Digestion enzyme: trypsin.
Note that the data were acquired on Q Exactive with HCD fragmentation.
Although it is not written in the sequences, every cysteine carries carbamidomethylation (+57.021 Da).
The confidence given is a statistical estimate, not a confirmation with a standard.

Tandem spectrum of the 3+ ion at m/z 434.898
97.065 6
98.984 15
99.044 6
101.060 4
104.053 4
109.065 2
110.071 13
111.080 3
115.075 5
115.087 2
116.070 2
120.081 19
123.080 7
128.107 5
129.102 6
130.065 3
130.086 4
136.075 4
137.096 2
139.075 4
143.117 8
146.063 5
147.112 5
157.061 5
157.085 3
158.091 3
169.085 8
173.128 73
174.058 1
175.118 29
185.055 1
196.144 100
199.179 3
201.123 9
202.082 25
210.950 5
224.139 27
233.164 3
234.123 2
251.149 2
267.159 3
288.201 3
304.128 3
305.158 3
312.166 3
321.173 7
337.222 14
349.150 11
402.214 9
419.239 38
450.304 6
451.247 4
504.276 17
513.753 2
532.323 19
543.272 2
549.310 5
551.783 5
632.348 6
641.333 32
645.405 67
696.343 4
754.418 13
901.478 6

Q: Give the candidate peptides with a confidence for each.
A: SISNFLHSLER (prob. 99%)

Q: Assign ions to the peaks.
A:
173.128,a2
641.333,y5
175.118,y1
120.081,Imm-F
504.276,y4
754.418,y6
110.071,Imm-H
349.150,int SNF
201.123,b2
321.173,y5++
901.478,y7
551.783,y9++
451.247,y7++
312.166,y5-H2O++
158.091,y1-NH3
543.272,y9-NH3++

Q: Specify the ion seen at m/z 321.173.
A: What appears at m/z 321.173 is y5++, namely the last 5 residues (HSLER), charge 2+.